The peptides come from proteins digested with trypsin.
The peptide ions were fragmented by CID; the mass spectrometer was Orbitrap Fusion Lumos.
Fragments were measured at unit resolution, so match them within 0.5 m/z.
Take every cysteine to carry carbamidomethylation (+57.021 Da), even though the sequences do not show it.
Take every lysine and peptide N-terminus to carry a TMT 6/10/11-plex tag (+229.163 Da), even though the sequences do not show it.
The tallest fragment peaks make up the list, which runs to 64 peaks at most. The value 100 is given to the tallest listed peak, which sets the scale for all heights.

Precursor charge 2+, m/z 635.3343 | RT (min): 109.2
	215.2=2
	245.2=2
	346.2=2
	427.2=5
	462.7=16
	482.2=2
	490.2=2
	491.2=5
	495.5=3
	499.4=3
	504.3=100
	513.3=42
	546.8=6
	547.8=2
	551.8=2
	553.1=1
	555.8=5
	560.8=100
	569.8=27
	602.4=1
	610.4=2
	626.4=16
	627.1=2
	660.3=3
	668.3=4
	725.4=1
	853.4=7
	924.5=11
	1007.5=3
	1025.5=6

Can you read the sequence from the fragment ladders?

A neutral mass of 1268.654 Da follows from the precursor at m/z 635.3343 with charge 2+.

We read the y series from the C-terminus, starting from water plus a proton (19.018):
y2 245.2: +226.2 = a gap (could be E + P, or L/I + L/I, in either order)
y3 346.2: +101.0 = T
y 602.4: +256.2 = maybe Q + Q
Subtracting the last y ion from MH+: 667.3 = an unread stretch

b ions: N-terminus first, starting mass one proton (1.007):
b2 482.2: +481.2 = a gap (could be D + H, after taking off the terminal +229.16, in either order)
b 668.3: +186.1 = a gap (could be W, or A + D, or E + G, or S + V, in either order)
b 725.4: +57.1 = G
b 853.4: +128.0 = Q
b 924.5: +71.1 = A
b 1025.5: +101.0 = T
(MH+ - H2O) less the final b ion: 226.2 = a gap (could be E + P, or L/I + L/I, in either order)

These singly charged ions give only part of the sequence: <gap 481.2><gap 186.1>GQAT<gap 226.2>.

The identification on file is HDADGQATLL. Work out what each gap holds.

Gap 481.2 -> [+229.1629]-HD (481.249)
Gap 186.1 -> AD (186.064)
Gap 226.2 -> LL (226.168)
Calculated mass 1268.656 Da; observed 1268.654 Da.

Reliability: very strong, 99%
Marked peaks: y2 (245.2) | y3 (346.2) | b6²⁺ (427.2) | b7²⁺ (462.7) | b2 (482.2) | b8-H2O²⁺ (504.3) | b8²⁺ (513.3) | b9-H2O²⁺ (560.8) | b9²⁺ (569.8) | y6 (602.4) | p-H2O²⁺ (626.4) | b4 (668.3) | b5 (725.4) | b6 (853.4) | b7 (924.5) | b8-H2O (1007.5) | b8 (1025.5)